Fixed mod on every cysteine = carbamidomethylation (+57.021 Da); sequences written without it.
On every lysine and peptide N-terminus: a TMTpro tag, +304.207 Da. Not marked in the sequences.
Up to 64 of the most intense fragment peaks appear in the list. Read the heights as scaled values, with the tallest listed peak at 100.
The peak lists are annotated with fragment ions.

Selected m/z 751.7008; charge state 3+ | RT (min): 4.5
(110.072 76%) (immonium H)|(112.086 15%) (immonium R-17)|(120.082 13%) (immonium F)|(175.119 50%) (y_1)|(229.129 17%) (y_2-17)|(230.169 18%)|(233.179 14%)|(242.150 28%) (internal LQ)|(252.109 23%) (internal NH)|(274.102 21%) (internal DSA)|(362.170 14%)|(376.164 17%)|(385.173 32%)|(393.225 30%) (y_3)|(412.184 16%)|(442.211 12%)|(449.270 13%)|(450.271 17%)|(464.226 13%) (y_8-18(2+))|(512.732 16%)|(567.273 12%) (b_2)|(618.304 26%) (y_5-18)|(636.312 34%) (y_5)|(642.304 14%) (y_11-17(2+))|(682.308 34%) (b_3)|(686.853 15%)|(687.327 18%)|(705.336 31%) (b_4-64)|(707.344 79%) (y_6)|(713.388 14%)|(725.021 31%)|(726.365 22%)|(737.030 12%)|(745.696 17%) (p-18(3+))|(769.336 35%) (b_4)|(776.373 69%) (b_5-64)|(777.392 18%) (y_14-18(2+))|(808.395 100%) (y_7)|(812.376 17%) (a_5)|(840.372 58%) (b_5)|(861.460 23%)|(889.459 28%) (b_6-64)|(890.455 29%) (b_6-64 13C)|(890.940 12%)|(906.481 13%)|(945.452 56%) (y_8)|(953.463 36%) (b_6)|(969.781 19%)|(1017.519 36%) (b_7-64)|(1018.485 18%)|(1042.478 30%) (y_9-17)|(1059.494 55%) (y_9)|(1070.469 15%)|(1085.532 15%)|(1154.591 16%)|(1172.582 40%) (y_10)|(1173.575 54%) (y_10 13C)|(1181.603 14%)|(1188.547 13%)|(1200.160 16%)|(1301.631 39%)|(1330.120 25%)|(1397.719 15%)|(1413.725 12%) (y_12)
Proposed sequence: M(+15.99)DDSALQLNHTANEFAR (confidence 0.99)
Modifications: oxidation on M1
Molecular formula: C88[13C]7H150N26[15N]2O33S
Matched intensity: 69%
Organism: Homo sapiens

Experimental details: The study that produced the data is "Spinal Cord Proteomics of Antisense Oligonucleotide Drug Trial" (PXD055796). Derived from Homo sapiens. Experimental condition: run type: fraction series; material: spinal cord tissue; extract: high-pH reversed-phase peptide fraction; fraction: 60. The peptides result from digestion with trypsin. MS instrument: Orbitrap Astral | fragmentation: HCD.